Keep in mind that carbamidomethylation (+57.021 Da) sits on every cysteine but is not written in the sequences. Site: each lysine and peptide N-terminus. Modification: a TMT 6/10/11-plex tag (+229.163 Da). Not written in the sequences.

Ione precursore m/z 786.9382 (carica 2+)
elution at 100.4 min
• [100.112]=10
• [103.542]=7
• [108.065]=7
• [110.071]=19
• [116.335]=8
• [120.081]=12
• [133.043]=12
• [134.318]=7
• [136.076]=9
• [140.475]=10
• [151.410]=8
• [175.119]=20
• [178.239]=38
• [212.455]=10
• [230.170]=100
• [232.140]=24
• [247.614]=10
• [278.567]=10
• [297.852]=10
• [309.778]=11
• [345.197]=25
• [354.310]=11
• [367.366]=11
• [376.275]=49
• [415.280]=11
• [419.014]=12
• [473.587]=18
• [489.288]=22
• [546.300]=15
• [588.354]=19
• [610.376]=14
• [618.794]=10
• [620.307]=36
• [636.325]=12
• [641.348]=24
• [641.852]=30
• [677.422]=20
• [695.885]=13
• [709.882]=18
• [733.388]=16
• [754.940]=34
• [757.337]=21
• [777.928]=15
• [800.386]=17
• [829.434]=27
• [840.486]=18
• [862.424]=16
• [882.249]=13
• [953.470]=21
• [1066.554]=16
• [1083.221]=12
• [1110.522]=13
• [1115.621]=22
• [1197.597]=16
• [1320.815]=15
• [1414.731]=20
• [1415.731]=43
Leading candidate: SSSEIYGLMK (confidence 99%)
Molecular formula: C64[13C]8H119N13[15N]2O21S | Theoretical neutral mass: 1571.8635 Da | Share of listed intensity explained: 29% | Precursor neutral mass: 1571.862 Da
Fragment annotation:
• [100.112]=10 unknown
• [103.542]=7 unknown
• [108.065]=7 unknown
• [110.071]=19 unknown
• [116.335]=8 unknown
• [120.081]=12 unknown
• [133.043]=12 unknown
• [134.318]=7 unknown
• [136.076]=9 imm(Y)
• [140.475]=10 unknown
• [151.410]=8 unknown
• [175.119]=20 unknown
• [178.239]=38 unknown
• [212.455]=10 unknown
• [230.170]=100 intact tag
• [232.140]=24 unknown
• [247.614]=10 unknown
• [278.567]=10 unknown
• [297.852]=10 unknown
• [309.778]=11 unknown
• [345.197]=25 unknown
• [354.310]=11 unknown
• [367.366]=11 unknown
• [376.275]=49 y1
• [415.280]=11 unknown
• [419.014]=12 unknown
• [473.587]=18 unknown
• [489.288]=22 unknown
• [546.300]=15 unknown
• [588.354]=19 unknown
• [610.376]=14 unknown
• [618.794]=10 unknown
• [620.307]=36 b4
• [636.325]=12 unknown
• [641.348]=24 unknown
• [641.852]=30 unknown
• [677.422]=20 y4
• [695.885]=13 unknown
• [709.882]=18 unknown
• [733.388]=16 b5
• [754.940]=34 unknown
• [757.337]=21 unknown
• [777.928]=15 precursor-18^2+
• [800.386]=17 unknown
• [829.434]=27 unknown
• [840.486]=18 y5
• [862.424]=16 unknown
• [882.249]=13 unknown
• [953.470]=21 b7
• [1066.554]=16 b8
• [1083.221]=12 unknown
• [1110.522]=13 unknown
• [1115.621]=22 unknown
• [1197.597]=16 b9
• [1320.815]=15 unknown
• [1414.731]=20 unknown
• [1415.731]=43 unknown

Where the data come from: Taxonomy: Felis catus. The sample: material: kidney medulla. Proteins were digested with trypsin. Note that the instrument was Orbitrap Fusion Lumos.